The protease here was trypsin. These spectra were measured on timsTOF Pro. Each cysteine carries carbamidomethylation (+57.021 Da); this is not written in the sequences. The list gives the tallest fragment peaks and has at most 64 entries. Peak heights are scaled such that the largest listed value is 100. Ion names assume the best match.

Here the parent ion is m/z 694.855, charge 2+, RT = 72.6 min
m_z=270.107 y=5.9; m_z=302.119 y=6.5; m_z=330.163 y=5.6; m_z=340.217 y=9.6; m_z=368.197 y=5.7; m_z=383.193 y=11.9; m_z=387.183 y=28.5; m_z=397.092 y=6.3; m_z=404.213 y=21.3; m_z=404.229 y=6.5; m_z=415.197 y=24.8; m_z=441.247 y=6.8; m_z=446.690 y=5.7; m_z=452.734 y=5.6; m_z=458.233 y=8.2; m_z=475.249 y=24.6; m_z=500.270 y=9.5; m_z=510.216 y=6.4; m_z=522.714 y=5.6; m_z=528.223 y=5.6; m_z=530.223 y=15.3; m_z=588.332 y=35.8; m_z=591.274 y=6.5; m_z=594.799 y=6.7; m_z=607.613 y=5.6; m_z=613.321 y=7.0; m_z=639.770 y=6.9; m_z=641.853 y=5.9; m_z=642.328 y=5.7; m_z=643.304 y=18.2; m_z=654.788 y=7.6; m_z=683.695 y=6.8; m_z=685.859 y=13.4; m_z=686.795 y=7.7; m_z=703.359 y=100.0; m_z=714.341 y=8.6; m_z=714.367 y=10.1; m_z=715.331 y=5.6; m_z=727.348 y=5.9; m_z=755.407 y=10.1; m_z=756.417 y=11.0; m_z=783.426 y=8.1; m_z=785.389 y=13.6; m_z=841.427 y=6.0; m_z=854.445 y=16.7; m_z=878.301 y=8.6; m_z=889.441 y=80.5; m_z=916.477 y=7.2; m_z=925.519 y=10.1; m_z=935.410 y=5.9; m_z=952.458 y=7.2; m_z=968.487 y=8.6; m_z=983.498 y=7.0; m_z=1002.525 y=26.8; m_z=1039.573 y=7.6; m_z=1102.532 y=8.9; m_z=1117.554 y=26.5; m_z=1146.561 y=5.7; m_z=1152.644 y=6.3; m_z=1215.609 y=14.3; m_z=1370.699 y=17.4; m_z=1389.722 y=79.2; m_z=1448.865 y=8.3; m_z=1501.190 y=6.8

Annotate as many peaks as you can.
404.213 y3+, 475.249 y4+, 588.332 y5+, 703.359 y6+, 889.441 y7+, 1002.525 y8+, 1117.554 y9+, 387.183 b4+, 500.270 b5+, 685.859 prec-H2O++, 415.197 DLW internal, 530.223 DLWD internal

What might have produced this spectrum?
TAVDLWDLAQEK
P(correct): 99%

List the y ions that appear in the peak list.
y3, y4, y5, y6, y7, y8 and y9.

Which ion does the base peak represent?
m/z 703.359 represents y6+, namely the last 6 residues (DLAQEK), charge 1+.

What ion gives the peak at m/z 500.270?
Identity of m/z 500.270: b5+ - the first 5 residues (TAVDL), charge 1+.